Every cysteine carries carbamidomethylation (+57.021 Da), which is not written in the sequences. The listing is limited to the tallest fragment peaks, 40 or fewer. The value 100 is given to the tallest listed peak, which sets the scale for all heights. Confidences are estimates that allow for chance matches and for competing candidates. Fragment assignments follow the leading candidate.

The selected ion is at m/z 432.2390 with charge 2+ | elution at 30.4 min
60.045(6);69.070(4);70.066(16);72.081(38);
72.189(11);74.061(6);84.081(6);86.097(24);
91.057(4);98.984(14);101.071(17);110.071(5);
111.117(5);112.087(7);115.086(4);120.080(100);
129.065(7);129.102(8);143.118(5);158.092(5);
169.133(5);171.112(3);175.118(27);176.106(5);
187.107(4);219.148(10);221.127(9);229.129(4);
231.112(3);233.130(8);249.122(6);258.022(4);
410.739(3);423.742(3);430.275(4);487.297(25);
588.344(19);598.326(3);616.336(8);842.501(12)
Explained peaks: y1 = 175.12; y4 = 430.28; y5 = 487.30; y6 = 588.34; b2 = 129.07; y1-NH3 = 158.09; y2-NH3 = 229.13; a2 = 101.07; FT-CO internal = 221.13; FT-H2O internal = 231.11; FT internal = 249.12; imm T = 74.06; imm L/I = 86.10; imm R-NH3 = 112.09; imm F = 120.08
Potential peptides:
1) GAFTGAIAR (tentative)
2) GAFTGALAR (tentative)
Mass alone cannot separate the I and L versions.
Observed mass: 862.463 Da

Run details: The sample was taken from Nitrospira moscoviensis. Sample details: run type: fraction series; strain: M-1; genome: NZ_CP011801.1; material: cells; medium: NOB mineral salts medium with nitrite; setting: membrane bioreactor, steady state; extract: soluble protein fraction, high pH reversed-phase fractionated; fraction: high pH fraction 4. Proteins were subjected to digestion with trypsin. Mass spectrometer used: Q Exactive.